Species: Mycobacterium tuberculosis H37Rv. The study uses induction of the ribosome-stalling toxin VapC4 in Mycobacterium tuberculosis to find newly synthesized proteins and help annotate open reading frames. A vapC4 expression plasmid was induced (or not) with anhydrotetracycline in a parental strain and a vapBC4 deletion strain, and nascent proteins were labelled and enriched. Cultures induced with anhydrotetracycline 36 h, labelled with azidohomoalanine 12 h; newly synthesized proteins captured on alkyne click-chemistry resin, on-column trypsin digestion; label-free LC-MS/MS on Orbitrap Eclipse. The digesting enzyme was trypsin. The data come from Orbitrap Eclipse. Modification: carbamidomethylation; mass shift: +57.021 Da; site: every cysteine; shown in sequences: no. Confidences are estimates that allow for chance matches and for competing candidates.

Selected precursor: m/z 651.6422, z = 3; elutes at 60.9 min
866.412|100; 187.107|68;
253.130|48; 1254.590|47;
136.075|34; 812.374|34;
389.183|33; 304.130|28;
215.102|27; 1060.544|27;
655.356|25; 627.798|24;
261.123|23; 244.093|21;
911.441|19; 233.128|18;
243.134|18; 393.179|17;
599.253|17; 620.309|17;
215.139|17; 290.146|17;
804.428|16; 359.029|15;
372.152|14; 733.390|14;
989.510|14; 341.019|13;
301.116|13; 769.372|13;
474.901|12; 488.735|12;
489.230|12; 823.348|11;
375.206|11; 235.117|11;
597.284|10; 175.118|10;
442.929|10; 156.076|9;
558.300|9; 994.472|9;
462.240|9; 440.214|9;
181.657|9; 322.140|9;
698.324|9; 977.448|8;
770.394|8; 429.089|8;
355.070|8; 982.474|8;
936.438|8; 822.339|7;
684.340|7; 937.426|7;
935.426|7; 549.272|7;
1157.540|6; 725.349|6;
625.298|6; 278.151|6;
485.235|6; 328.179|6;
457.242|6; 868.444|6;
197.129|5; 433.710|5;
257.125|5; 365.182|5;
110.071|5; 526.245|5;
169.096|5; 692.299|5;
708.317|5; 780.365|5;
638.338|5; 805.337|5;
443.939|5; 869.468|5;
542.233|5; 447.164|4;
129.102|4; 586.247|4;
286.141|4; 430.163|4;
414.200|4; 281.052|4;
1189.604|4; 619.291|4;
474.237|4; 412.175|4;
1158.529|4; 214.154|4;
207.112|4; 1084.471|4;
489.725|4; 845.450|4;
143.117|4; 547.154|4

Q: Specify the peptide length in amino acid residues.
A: 18 residues long.

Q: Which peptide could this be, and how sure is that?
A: DVAGDQIPYQPAVGHDDR
Estimated confidence: almost certain, 99%

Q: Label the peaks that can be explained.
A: 866.412 y8, 187.107 a2, 1254.590 y11, 136.075 imm. Y, 389.183 internal PYQ, 215.102 b2, 627.798 y11++, 244.093 internal AGD, 599.253 y5, 290.146 y2, 372.152 internal AGDQ, 301.116 internal GDQ, 488.735 y9-H2O++, 489.230 y9-NH3++, 175.118 y1, 994.472 y9, 698.324 y6, 977.448 y9-NH3, 684.340 y12++, 1157.540 y10, 433.710 y8++, 110.071 imm. H, 542.233 y4, 586.247 b6, 286.141 b3, 414.200 internal GDQI, 619.291 y11-NH3++
Likely interfering peptide: LEAGQALASSPMK, charge 2, m/z 651.84; its peaks: 243.134 b2, 375.206 y3, 462.240 y4, 549.272 y5, 620.309 y6, 733.390 y7, 804.428 y8, 989.510 y10, 1060.544 y11